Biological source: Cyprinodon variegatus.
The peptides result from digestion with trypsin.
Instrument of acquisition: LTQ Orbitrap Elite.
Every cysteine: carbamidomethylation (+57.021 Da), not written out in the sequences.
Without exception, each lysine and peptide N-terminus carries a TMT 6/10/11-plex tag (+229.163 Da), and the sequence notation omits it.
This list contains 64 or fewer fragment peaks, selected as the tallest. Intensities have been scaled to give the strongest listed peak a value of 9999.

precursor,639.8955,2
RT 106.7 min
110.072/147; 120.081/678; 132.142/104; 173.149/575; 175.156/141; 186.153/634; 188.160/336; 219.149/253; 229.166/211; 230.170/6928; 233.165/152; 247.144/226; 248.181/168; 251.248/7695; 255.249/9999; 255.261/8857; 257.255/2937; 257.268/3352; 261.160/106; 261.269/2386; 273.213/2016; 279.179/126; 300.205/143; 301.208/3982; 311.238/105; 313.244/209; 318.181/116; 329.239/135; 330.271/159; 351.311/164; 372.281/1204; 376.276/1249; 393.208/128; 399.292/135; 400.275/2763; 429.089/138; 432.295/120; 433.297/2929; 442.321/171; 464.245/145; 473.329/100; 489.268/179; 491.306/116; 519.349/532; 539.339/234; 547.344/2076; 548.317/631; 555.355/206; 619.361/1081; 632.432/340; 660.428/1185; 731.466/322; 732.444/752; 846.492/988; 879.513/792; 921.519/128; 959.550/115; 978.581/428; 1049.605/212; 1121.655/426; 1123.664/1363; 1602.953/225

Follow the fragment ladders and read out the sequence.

Precursor: m/z 639.8955; charge: 2+; neutral mass: 1277.776 Da.

y series, reading in from the C-terminus, initial value water plus a proton (19.018):
y1 376.276: +357.258 = K(+229.16)
y2 433.297: +57.021 = G
y ion 619.361: +186.064 = tentatively W, or A + D, or E + G, order unknown
y ion 732.444: +113.083 = L/I
y ion 879.513: +147.069 = F
y ion 978.581: +99.068 = V
Mass difference, last y ion to MH+: 300.20 = A with the terminal +229.16

Reading from the N-terminal end, the b series starts at a proton (1.007):
b1 301.208: +300.201 = A with the terminal +229.16
b2 400.275: +99.067 = V
b3 547.344: +147.069 = F
b4 660.428: +113.084 = L/I
b5 731.466: +71.038 = A
b6 846.492: +115.026 = D
What remains between the final b ion and the whole peptide (MH+, less water)? 414.28 = tentatively G + K(+229.16), order unknown

AVFLADGK is the matched peptide, and its calculated mass is 1277.775 Da. The steps do not tell L from I, so the letters chosen there are not shown by the ladders.

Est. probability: 0.99
Annotated peaks: 120.081 imm. F, 230.170 whole tag, 273.213 a1+, 301.208 b1+, 372.281 a2+, 376.276 y1+, 400.275 b2+, 433.297 y2+, 519.349 a3+, 547.344 b3+, 619.361 y4+, 632.432 a4+, 660.428 b4+, 731.466 b5+, 732.444 y5+, 846.492 b6+, 879.513 y6+, 978.581 y7+